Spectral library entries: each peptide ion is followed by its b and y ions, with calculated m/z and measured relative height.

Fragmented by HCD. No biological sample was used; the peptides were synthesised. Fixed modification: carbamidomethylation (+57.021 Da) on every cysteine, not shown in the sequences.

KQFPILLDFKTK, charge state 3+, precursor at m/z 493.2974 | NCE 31
    147.113:20 = y1
    248.160:100 = y2
    251.145:50 = b4(2+)
    257.161:20 = b2
    262.166:80 = y4(2+)
    307.687:20 = b5(2+)
    319.679:50 = y5(2+)
    364.229:30 = b6(2+)
    376.221:140 = y6(2+)
    376.255:60 = y3
    404.229:370 = b3
    432.763:90 = y7(2+)
    501.282:460 = b4
    523.324:360 = y4
    537.832:90 = y9(2+)
    611.366:90 = y10(2+)
    614.366:989 = b5
    638.351:999 = y5
    666.390:30 = b11(2+)
    675.395:20 = y11(2+)
    727.450:480 = b6
    751.435:779 = y6
    864.519:390 = y7
    955.561:40 = b8
    977.603:30 = y8
    1074.656:50 = y9

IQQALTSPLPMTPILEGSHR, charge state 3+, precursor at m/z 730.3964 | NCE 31
    175.119:100 = y1
    242.150:430 = b2
    349.683:10 = y6(2+)
    370.208:160 = b3
    406.225:10 = y7(2+)
    441.246:160 = b4
    454.751:260 = y8(2+)
    456.231:190 = y4
    505.275:150 = y9(2+)
    554.330:80 = b5
    570.795:10 = y10(2+)
    585.274:160 = y5
    619.322:639 = y11(2+)
    655.377:40 = b6
    675.864:60 = y12(2+)
    698.358:260 = y6
    724.390:200 = y13(2+)
    742.409:50 = b7
    767.906:120 = y14(2+)
    811.442:70 = y7
    818.430:110 = y15(2+)
    839.462:30 = b8
    874.972:60 = y16(2+)
    908.495:999 = y8
    910.490:80 = y17(2+)
    952.546:60 = b9
    974.520:40 = y18(2+)
    1009.543:260 = y9
    1140.583:100 = y10
    1237.636:859 = y11
    1350.720:40 = y12
    1447.773:160 = y13
    1534.805:40 = y14
    1635.852:20 = y15

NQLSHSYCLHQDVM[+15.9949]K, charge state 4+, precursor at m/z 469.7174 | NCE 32
    147.113:180 = y1
    243.109:120 = b2
    290.646:10 = b5(2+)
    294.148:220 = y2
    318.655:20 = y5(2+)
    356.193:20 = b3
    387.184:130 = y6(2+)
    393.217:110 = y3
    432.862:10 = y10(3+)
    443.726:100 = y7(2+)
    478.548:360 = y11(3+)
    495.218:10 = b12(3+)
    507.559:999 = y12(3+)
    523.742:220 = y8(2+)
    545.254:280 = y13(3+)
    552.251:10 = b9(2+)
    577.252:20 = b14(3+)
    605.273:140 = y9(2+)
    636.302:150 = y5
    648.789:430 = y10(2+)
    717.319:90 = y11(2+)
    760.835:70 = y12(2+)
    773.361:100 = y6
    886.445:30 = y7
    1046.476:20 = y8

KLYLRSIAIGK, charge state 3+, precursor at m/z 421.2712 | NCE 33
    147.113:400 = y1
    204.134:999 = y2
    242.186:43 = b2
    317.218:171 = y3
    388.255:86 = y4
    429.282:128 = y8(2+)
    437.779:43 = b7(2+)
    473.298:86 = b8(2+)
    510.814:485 = y9(2+)
    558.350:29 = b10(2+)
    567.356:542 = y10(2+)
    588.372:43 = y6
    744.473:43 = y7
    857.557:71 = y8
    945.588:86 = b8
    1020.620:29 = y9